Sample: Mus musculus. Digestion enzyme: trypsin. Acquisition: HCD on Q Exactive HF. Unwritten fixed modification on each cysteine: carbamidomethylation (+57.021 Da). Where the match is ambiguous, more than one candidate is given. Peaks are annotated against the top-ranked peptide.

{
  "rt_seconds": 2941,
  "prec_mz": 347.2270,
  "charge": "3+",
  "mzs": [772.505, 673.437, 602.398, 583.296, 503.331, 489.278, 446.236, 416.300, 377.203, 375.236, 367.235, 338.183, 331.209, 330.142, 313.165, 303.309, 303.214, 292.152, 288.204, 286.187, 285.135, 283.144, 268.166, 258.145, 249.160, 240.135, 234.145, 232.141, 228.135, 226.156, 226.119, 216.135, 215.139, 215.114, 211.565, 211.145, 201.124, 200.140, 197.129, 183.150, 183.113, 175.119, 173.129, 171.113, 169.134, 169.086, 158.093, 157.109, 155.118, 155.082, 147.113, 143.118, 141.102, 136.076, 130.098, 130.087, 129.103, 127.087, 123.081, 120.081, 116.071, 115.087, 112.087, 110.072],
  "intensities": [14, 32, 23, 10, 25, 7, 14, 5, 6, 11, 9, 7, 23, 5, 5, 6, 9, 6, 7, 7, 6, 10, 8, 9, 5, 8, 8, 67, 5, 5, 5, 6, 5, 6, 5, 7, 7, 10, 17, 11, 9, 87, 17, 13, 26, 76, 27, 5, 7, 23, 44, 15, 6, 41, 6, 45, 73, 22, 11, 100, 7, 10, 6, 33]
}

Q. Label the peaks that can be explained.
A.
| m/z | ion |
|---|---|
| 175.119 | y1 +R |
| 303.214 | y2 +K |
| 416.300 | y3 +I |
| 503.331 | y4 +S |
| 602.398 | y5 +V |
| 673.437 | y6 +A |
| 772.505 | y7 +V |
| 171.113 | b2 +LG |
| 268.166 | b3 +P |
| 367.235 | b4 +V |
| 157.109 | y1-H2O |
| 158.093 | y1-NH3 |
| 286.187 | y2-NH3 |
| 200.140 | y3-NH3^2+ |
| 143.118 | a2 |
| 240.135 | int AVS-H2O |
| 258.145 | int AVS |
| 112.087 | imm(R-NH3) |

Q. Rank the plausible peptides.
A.
* LGPVAVSIKR (99%)

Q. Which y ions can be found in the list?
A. y1, y2, y3, y4, y5, y6 and y7.

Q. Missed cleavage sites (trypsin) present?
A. 1, C-terminal to K9.

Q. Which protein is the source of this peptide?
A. Signal-induced proliferation-associated 1-like protein 3 (Sipa1l3, G3X9J0), residues 517 to 526.

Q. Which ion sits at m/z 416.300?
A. m/z 416.300: y3, the last 3 residues (IKR), charge 1+.